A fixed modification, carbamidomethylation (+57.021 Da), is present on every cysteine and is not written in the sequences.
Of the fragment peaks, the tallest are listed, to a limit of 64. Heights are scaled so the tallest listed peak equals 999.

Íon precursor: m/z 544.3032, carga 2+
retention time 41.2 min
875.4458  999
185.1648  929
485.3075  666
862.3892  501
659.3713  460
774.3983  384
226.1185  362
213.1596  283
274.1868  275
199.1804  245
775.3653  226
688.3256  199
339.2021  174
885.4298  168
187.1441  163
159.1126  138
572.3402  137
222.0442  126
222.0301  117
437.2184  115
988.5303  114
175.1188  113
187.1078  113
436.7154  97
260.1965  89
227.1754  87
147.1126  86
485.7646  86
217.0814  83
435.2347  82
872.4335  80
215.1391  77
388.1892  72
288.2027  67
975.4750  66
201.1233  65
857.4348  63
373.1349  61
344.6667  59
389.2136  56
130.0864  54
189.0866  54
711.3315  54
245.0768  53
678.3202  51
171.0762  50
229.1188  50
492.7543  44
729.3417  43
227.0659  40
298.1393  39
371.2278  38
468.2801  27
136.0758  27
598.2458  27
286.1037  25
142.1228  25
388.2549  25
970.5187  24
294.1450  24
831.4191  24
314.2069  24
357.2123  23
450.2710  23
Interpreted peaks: 130.09 = y1-NH3, 147.11 = y1, 185.16 = a2, 187.14 = int(LT-CO), 189.09 = int(TD-CO), 213.16 = b2, 215.14 = int(LT), 217.08 = int(TD), 226.12 = int(PQ), 260.20 = y2, 314.21 = b3, 339.20 = int(PQL), 371.23 = y3-NH3, 388.25 = y3, 468.28 = y4-NH3, 485.31 = y4, 485.76 = y9-H2O++, 572.34 = y5, 659.37 = y6, 774.40 = y7, 857.43 = y8-H2O, 875.45 = y8, 970.52 = y9-H2O, 988.53 = y9
Peptide: VLTDSSPQLK
Chance of being right: 0.99
Error: -0.2 ppm
Backbone bonds with an ion: 9 of 9
Neutral mass: 1086.592 Da
Order not shown by the fragments: none

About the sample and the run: The origin of the sample is Cajanus cajan. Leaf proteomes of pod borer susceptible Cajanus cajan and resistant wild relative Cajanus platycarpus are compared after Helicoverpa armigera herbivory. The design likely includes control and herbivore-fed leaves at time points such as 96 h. Recorded for this sample: material: leaf. The peptides come from proteins digested with trypsin. Instrument = Q Exactive HF.